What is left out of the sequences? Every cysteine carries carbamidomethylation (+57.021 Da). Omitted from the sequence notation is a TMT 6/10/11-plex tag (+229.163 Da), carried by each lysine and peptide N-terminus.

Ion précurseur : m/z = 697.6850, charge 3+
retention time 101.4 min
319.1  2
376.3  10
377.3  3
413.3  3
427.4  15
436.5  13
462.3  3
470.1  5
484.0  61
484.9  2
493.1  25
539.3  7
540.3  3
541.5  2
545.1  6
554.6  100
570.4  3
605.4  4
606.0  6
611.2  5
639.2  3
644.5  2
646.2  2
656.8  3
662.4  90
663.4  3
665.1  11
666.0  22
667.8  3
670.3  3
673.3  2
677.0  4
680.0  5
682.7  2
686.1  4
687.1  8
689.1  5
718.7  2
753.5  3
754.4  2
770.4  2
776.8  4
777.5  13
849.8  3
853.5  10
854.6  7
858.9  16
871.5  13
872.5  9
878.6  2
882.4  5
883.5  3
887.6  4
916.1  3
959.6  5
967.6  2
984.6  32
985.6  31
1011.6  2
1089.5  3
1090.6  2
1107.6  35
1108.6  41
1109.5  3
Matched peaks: 376.3 y4 | 539.3 y5 | 753.5 y7 | 882.4 y8 | 1107.6 y11 | 554.6 y11^2+ | 462.3 b2 | 871.5 b7 | 436.5 b7^2+ | 984.6 b8 | 493.1 b8^2+ | 605.4 b11^2+ | 853.5 b7-H2O | 540.3 y5 M+1 | 872.5 b7 M+1 | 883.5 y8 M+1
Match: MTPPGGTLPGAEDVYGGSR
Certainty: secure, 99%
Mods: only the fixed ones
Molecular formula: C87[13C]4H144N23[15N]O30S
Matched intensity: 39%
Cleavages seen: 7 of 18
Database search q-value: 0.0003
From protein: POU domain, class 3, transcription factor 2 (POU3F2, P20265)
Position in protein: 412-430
Taxon: Homo sapiens
Measured neutral mass: 2090.033 Da
Residues whose order the peaks leave open: M1-T2, P3-T7, P9-A11, D13-V14, G16-R19

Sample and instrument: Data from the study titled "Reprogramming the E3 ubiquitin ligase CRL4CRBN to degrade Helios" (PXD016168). The specimen is from Homo sapiens. Conditions of this sample: run type: fraction series; strain: Jurkat; material: cells; health: T-cell acute lymphoblastic leukemia cell line; time: 4 hours; tmt channels: vehicle (DMSO) x3, ALV1 1 µM, ALV2 1 µM; fraction: 18. Proteins were proteolysed with trypsin. Recorded with CID fragmentation (instrument: Orbitrap Fusion Lumos). Fragments were measured at unit resolution, so match them within 0.5 m/z.